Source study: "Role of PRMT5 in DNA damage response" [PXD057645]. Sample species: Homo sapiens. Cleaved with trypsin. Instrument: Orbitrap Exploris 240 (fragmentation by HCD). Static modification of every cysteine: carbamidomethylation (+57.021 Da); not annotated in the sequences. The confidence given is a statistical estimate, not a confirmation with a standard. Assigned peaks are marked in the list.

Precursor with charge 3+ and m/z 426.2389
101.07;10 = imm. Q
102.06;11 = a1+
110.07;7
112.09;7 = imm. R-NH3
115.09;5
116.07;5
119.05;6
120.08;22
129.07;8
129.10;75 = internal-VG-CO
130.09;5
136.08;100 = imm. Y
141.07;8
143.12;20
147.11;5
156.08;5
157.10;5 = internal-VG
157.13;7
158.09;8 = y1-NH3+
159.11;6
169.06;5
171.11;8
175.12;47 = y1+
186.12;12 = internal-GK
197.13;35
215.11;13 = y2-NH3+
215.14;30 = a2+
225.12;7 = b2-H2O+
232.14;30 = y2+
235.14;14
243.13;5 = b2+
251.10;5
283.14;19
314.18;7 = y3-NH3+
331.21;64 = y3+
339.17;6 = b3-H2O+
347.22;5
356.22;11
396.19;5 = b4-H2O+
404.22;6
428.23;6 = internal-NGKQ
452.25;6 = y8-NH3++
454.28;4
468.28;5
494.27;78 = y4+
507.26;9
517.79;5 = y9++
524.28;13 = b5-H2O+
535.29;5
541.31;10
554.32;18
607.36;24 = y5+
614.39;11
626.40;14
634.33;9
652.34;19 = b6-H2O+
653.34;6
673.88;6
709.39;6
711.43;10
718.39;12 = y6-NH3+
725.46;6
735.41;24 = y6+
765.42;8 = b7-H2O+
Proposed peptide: ELNGKQIYVGR (firm)
Modifications: none | Molecular formula: C56H93N17O17 | Precursor mass error: +1.0 ppm | Precursor neutral mass: 1275.695 Da